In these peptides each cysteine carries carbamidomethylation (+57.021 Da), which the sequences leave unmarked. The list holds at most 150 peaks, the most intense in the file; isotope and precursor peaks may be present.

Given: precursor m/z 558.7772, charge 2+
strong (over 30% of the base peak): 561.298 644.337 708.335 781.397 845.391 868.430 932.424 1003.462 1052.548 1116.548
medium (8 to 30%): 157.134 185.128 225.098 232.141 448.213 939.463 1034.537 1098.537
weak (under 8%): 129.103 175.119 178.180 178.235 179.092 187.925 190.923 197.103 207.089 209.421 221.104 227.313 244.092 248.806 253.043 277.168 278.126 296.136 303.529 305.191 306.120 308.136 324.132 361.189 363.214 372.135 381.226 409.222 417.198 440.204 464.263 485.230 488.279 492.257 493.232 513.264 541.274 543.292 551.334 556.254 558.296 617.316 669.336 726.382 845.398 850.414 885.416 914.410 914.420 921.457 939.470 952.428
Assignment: IASHM[Oxidation]ISEGR [0.99]
PTMs: oxidation on M5
Formula: C45H77N15O16S
Calculated monoisotopic mass: 1115.5393 Da
Precursor mass error: +0.5 ppm
Share of listed intensity explained: 73%
Fragment assignments:
precursor 1116.548
y8 932.424
y8-CH4SO 868.430
y9 1003.462
y6-CH4SO 644.337
y7-CH4SO 781.397
y5 561.298
y7 845.391
y6 708.335
y4 448.213
y9-CH4SO 939.463
y2 232.141
b2 185.128
a2 157.134
a4 381.226
b5 556.254
b4 409.222
y9-H2O++ 493.232
b5-CH4SO 492.257
internal SHM[Oxidation] 372.135
internal ASH 296.136
b8 885.416
y1 175.119
b6 669.336
y8-H2O 914.410
internal ASH-H2O 278.126
y5-H2O 543.292

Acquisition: Organisms in this study: Spodoptera frugiperda and Trichoplusia ni. Experimental condition: strain: High Five; material: cells; extract: tryptic peptides, high pH reversed-phase prefractionated; method: MaxQuant Andromeda peak list, HCD FTMS. Digestion enzyme: trypsin. Fragments with a clear isotope pattern were recalculated as singly charged ions.